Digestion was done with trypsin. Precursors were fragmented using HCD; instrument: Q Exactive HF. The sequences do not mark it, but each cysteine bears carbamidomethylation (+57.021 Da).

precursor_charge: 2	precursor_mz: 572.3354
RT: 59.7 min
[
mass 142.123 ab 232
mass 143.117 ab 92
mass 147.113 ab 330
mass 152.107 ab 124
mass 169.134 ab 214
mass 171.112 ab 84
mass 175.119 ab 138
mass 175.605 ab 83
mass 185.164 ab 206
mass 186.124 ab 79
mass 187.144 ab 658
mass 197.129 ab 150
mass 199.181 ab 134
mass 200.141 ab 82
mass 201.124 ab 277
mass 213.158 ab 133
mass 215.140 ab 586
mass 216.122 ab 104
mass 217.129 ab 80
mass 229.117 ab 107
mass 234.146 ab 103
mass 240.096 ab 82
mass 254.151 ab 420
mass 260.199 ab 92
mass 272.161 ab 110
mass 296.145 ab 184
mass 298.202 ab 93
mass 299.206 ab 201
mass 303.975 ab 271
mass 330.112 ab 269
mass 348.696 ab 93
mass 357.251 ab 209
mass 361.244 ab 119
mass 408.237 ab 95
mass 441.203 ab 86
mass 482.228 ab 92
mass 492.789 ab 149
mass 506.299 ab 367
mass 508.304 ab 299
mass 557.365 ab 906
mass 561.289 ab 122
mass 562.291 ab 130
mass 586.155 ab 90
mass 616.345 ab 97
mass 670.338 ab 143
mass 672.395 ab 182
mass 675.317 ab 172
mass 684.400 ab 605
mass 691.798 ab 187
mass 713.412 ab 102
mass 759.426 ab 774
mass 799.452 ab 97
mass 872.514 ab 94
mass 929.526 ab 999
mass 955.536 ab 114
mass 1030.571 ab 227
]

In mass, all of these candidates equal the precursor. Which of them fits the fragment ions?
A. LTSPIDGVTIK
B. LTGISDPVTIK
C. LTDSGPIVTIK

B, peptide LTGISDPVTIK. Ion types: b and y; matched: 6 for A, 11 for B and 6 for C.

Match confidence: 99%
Fragment annotation: 147.113 (y1); 260.199 (y2); 361.244 (y3); 557.365 (y5); 672.395 (y6); 759.426 (y7); 872.514 (y8); 929.526 (y9); 1030.571 (y10); 215.140 (b2); 272.161 (b3); 197.129 (b2-H2O); 254.151 (b3-H2O); 187.144 (a2); 143.117 (GI-CO internal); 171.112 (GI internal); 201.124 (IS internal)